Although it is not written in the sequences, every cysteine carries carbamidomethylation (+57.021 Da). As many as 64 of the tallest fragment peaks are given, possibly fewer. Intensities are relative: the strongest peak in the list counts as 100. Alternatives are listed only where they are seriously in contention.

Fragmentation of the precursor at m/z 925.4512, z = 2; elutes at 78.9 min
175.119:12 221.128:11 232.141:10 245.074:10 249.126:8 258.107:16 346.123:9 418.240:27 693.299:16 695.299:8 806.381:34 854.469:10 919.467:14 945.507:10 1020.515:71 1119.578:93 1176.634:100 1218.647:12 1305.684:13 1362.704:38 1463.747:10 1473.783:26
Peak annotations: y1 at 175.119, internal DE at 245.074, b3 at 258.107, internal DET at 346.123, y4 at 418.240, y6 at 693.299, y7 at 806.381, y8 at 919.467, y9 at 1020.515, y10 at 1119.578, y11 at 1218.647, y12 at 1305.684, y13 at 1362.704, y14 at 1463.747
First choice: AADETGSVVTLICDSGVR, 0.99
Molecular formula: C75H128N22O30S; Backbone bonds with an ion: 12 of 17; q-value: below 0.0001; Stretches of unproven order: A1-D3, C13-D14, S15-V17

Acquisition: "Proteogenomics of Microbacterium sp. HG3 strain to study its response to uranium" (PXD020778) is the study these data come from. The analysed material came from Microbacterium sp. Experimental condition: strain: HG3. Enzymatic digestion was performed using trypsin. The instrument was Q Exactive HF.